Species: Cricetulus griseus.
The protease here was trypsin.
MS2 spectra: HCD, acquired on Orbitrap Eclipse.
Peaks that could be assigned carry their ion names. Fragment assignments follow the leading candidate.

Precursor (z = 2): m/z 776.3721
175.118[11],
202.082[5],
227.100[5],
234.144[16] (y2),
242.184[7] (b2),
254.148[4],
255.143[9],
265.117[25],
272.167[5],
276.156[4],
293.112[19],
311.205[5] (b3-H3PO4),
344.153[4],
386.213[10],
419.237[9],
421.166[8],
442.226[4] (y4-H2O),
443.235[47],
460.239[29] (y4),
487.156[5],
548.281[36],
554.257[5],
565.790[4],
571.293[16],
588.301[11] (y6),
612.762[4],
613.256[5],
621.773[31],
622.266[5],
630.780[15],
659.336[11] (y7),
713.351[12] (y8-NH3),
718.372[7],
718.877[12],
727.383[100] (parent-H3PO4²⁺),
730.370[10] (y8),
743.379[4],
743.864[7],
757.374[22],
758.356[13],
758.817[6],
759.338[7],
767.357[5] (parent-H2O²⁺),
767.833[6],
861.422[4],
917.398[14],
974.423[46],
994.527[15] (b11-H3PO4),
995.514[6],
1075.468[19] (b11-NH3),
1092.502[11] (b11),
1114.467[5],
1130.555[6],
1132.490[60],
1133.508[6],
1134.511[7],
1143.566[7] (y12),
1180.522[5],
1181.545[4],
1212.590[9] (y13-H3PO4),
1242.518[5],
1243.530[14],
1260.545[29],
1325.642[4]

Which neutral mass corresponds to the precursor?
A neutral mass of 1550.730 Da follows from (m/z − 1.00728) × 2.

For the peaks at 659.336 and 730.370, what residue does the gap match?
The observed gap, 71.034, agrees with the residue mass of alanine (A), 71.037.

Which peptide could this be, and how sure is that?
1) KLS[Phospho]GDQLAAGAPESK, 0.98

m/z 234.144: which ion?
The peak at m/z 234.144 belongs to y2, i.e. the last 2 residues (SK), charge 1+.